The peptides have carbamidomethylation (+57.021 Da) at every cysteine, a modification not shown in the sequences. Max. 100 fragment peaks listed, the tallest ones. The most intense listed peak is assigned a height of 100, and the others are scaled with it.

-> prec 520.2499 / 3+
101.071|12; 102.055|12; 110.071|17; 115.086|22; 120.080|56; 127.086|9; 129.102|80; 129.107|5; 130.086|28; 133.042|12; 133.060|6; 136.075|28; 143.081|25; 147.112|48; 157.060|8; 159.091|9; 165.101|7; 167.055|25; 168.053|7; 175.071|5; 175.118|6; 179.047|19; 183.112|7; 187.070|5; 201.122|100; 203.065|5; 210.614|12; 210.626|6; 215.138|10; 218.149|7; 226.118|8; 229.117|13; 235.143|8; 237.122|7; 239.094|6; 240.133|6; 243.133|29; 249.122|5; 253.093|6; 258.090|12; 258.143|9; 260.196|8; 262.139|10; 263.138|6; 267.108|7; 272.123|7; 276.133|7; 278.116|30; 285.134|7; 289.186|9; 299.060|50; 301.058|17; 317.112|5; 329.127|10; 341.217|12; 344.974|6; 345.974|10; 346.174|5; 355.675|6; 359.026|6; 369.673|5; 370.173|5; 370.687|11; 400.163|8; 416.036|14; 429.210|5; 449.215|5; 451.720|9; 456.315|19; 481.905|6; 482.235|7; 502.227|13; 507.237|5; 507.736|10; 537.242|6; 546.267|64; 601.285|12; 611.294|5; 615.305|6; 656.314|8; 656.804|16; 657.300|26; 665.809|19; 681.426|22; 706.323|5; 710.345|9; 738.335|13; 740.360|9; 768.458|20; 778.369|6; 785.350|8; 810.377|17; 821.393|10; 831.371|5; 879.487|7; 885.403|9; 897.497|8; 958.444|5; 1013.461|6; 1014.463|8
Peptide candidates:
  DLEKDHFQPCAAK, 0.99
Molecular formula: C67H103N19O22S | Intensity explained: 47% | Bond coverage: 11 of 12 | Source protein: Uncharacterized protein LOC116296666 (LOC116296666, A0A6P8I6D5) | Stretches of unproven order: E3-K4
Matched peaks:
Imm-Q 101.071
Imm-E 102.055
Imm-H 110.071
Imm-F 120.080
y1-H2O 129.102
y1-NH3 130.086
Imm-C(cam) 133.042
y1 147.112
a2 201.122
y2 218.149
b2 229.117
y3 289.186
int PCA 329.127
b6++ 369.673
int DHF 400.163
y4 449.215
y12+++ 481.905
y12+++ 13C 482.235
b8++ 507.237
y9++ 537.242
y5 546.267
b5 601.285
y11-H2O++ 656.804
y6-NH3 657.300
y11++ 665.809
a6 710.345
b6 738.335
y7 821.393
b7 885.403
y8 958.444
b8 1013.461
b8 13C 1014.463

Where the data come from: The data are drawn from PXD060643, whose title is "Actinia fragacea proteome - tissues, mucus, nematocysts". Species of origin: Actinia fragacea. Conditions of this sample: extract: SDT buffer protein extract, trypsin digest. The protein sample was treated with trypsin for digestion. These spectra were measured on Q Exactive HF.